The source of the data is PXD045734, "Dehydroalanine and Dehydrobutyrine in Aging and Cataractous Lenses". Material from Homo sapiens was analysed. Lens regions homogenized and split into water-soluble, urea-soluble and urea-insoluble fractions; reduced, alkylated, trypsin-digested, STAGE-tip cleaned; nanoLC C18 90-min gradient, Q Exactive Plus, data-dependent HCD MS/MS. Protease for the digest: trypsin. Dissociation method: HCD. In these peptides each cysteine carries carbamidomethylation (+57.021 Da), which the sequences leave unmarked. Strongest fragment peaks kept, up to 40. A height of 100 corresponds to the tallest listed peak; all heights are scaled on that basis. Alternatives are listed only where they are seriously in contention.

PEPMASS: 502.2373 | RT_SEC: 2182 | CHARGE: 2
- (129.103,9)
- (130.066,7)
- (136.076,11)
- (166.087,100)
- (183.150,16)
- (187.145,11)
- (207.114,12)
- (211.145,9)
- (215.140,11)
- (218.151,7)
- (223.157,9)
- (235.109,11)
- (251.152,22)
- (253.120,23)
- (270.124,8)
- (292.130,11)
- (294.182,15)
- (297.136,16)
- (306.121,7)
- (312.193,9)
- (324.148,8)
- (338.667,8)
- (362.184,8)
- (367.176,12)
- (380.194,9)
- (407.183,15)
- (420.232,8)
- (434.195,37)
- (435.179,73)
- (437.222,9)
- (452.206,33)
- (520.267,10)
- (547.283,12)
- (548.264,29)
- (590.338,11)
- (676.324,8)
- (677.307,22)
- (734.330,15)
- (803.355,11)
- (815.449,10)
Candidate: QWHLEGSF
Confidence: 0.50
Observed mass: 1002.460 Da
Fragment ions:
166.087 → y1 +F
253.120 → y2 +S
452.206 → b3 +QWH
235.109 → y2-H2O
292.130 → y3-H2O
297.136 → b2-H2O
434.195 → b3-H2O
435.179 → b3-NH3
547.283 → b4-H2O
548.264 → b4-NH3
676.324 → b5-H2O
677.307 → b5-NH3
338.667 → b5-H2O++
734.330 → b6-NH3
367.176 → b6-H2O++
223.157 → int(HL-CO)
251.152 → int(HL)
324.148 → int(WH)
362.184 → int(HLE-H2O)
380.194 → int(HLE)